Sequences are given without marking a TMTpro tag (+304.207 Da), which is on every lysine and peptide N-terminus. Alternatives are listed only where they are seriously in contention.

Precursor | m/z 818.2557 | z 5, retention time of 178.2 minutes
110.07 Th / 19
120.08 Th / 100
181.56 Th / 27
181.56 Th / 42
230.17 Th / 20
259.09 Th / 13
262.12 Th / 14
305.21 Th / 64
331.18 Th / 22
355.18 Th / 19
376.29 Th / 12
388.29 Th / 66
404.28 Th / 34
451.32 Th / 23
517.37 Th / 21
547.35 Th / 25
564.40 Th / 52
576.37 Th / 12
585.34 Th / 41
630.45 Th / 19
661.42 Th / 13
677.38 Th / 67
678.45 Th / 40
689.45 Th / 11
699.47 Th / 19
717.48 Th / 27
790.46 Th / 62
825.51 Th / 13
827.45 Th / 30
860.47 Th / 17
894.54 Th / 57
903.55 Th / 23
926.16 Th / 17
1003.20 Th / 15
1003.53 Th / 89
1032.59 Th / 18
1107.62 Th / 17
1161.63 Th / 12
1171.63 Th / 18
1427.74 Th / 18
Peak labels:
564.40 y2
678.45 y3
825.51 y4
404.28 b1
677.38 b4
790.46 b5
903.55 b6
1032.59 b7
1161.63 b8
1171.63 b15++
1003.20 b21+++
661.42 y3-NH3
376.29 a1
259.09 internal-EE
262.12 internal-FN
547.35 internal-NK
110.07 immonium H
120.08 immonium F
305.21 whole tag
Proposed sequence: VGTDLLEEEITKFEEHVQSVDIAAFNKI
Match probability: 90%
Next best: none
Mods: only the fixed ones
Formula: C166[13C]21H299N37[15N]6O57
Bonds covered: 11 of 27
Protein: Elongation factor 1-delta (EEF1D, P29692)
Residues: 254-281
Neutral mass: 4086.242 Da
Order not fixed by the main ion series: G2-D4, E9-E15, H16-D21, I22-A24, K27-I28

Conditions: The biological source of the sample is Homo sapiens. HEK293T lysate (10–20 µg) treated with compounds (50 µM, 1 h), DBIA probe labelling, SP3 one-pot digestion (Lys-C/trypsin), TMT 18-plex labelling, streptavidin enrichment of probe-labelled cysteine peptides, fractionation, Orbitrap Eclipse LC-MS/MS. The sample: strain: HEK293T; material: cell lysate; extract: DBIA-labelled cysteine peptides, streptavidin enrichment. Digestion was done with trypsin. The spectra come from Orbitrap Eclipse, and fragmentation was by HCD.